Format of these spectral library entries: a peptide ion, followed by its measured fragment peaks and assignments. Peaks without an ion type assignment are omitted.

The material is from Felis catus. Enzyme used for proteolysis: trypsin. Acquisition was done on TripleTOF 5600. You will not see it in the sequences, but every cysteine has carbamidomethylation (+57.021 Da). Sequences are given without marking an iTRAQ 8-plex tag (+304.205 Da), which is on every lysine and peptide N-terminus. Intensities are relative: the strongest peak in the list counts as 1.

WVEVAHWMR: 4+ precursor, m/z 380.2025
110.0710:0.467 = immonium H
159.0924:1.000 = immonium W
175.1194:0.257 = y1
181.1095:0.112 = internal-AH-CO
201.1219:0.343 = internal-VE-CO
209.1038:0.209 = internal-AH
229.1173:0.209 = internal-VE
289.1327:0.069 = y2-NH3
306.1593:0.128 = y2
395.1842:0.144 = internal-AHW
463.2939:0.081 = a1
491.2854:0.085 = b1
492.2410:0.392 = y3
629.2963:0.197 = y4
700.3364:0.262 = y5
799.3953:0.161 = y6
ID confidence: almost certain, 99%